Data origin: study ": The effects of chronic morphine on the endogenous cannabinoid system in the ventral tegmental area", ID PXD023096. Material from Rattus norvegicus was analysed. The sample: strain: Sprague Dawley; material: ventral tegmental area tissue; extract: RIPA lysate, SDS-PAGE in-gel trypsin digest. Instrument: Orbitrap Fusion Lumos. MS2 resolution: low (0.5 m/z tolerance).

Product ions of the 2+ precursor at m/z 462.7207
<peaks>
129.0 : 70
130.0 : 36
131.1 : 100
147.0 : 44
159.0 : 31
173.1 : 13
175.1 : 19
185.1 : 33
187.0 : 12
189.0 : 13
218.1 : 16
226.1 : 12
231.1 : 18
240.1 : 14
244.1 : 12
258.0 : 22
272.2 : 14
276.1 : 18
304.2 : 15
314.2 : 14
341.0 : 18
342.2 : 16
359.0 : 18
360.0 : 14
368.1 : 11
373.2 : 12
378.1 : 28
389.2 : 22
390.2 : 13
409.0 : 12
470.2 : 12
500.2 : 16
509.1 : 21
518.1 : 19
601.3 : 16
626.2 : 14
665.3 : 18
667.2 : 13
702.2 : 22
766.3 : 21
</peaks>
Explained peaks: 147.0 = y1; 276.1 = y2; 389.2 = y3; 665.3 = y5; 766.3 = y6; 159.0 = b2; 129.0 = y1-H2O; 258.0 = y2-H2O; 500.2 = y4-H2O; 131.1 = a2; 518.1 = y4 or b5-H2O
Top candidate: SATM[+15.9949]ELEK (almost certain, 99%)
Modified residues: oxidation on M4; Elemental formula: C37H65N9O16S; Intensity explained: 44%; Bonds covered: 5 of 7; Organism: Rattus norvegicus; Neutral mass: 923.427 Da; Residues whose order the peaks leave open: S1-A2, M4-E5